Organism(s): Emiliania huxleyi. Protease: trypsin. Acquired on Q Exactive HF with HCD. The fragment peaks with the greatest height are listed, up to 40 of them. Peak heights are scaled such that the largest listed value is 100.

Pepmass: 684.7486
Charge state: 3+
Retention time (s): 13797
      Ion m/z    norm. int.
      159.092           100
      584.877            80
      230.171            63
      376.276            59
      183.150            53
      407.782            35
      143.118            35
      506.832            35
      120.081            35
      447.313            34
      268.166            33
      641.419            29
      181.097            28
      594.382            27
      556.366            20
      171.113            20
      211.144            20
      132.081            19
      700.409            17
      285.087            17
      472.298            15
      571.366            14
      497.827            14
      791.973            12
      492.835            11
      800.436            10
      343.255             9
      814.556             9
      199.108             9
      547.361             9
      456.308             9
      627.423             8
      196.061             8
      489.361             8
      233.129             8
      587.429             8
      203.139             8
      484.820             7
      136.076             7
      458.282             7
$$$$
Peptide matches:
  [TMT6plex]-K[TMT6plex]LNPTVGLWDPLGIA (confidence 0.99)
Modified residues: a TMT 6/10/11-plex tag on the N-terminus and a TMT 6/10/11-plex tag on K1 | Elemental formula: C91[13C]8H160N20[15N]2O24 | Calculated monoisotopic mass: 2051.2185 Da | Precursor mass error: +2.7 ppm | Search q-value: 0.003 | Protein: Light harvesting protein (Lhcf21_1, R1CGG7) | Position in protein: 31-45 | Organism: Emiliania huxleyi | Specificity: one end was not made by the enzyme | Order not shown by the fragments: L2-N3, W9-D10, P11-G13, I14-A15
Annotated peaks: 159.092: imm. W, 203.139: y2, 230.171: cleaved tag, 268.166: int(PLG), 407.782: b3²⁺, 456.308: b4²⁺, 497.827: b5-H2O²⁺, 506.832: b5²⁺, 547.361: b6-H2O²⁺, 556.366: b6²⁺, 584.877: b7²⁺, 587.429: b1, 641.419: b8²⁺, 791.973: b10²⁺, 814.556: b3